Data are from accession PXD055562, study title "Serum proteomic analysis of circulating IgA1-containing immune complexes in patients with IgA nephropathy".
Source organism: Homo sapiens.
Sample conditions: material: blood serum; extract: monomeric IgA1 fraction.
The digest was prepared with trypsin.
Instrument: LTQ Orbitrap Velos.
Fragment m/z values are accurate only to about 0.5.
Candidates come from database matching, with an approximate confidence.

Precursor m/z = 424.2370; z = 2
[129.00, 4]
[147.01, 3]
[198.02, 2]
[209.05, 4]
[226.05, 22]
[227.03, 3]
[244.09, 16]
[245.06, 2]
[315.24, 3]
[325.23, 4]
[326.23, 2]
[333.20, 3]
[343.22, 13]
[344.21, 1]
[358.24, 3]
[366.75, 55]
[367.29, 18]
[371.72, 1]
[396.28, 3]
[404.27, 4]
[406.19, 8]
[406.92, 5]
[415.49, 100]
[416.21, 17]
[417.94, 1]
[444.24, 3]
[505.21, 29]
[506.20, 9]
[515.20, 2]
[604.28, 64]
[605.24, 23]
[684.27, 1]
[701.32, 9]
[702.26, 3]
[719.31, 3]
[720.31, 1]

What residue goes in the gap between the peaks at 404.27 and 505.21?
Difference 100.94, in line with threonine (T) (residue mass 101.05).

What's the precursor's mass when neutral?
Computed: 846.459 Da. Method: (m/z − 1.00728) × 2.

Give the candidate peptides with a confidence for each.
DKVTAWK [90%]

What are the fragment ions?
* 147.01 = y1
* 333.20 = y2
* 404.27 = y3
* 505.21 = y4
* 604.28 = y5
* 366.75 = y6 2+
* 244.09 = b2
* 343.22 = b3
* 444.24 = b4
* 515.20 = b5
* 701.32 = b6
* 129.00 = y1-H2O
* 226.05 = b2-H2O
* 325.23 = b3-H2O
* 684.27 = b6-NH3
* 415.49 = precursor-H2O 2+
* 506.20 = y4 13C
* 605.24 = y5 13C
* 702.26 = b6 13C

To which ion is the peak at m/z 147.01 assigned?
m/z 147.01 is labelled y1, which refers to the last residue (K), charge 1+.

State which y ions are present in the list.
y1, y2, y3, y4, y5 and y6.

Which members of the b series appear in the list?
b2, b3, b4, b5 and b6.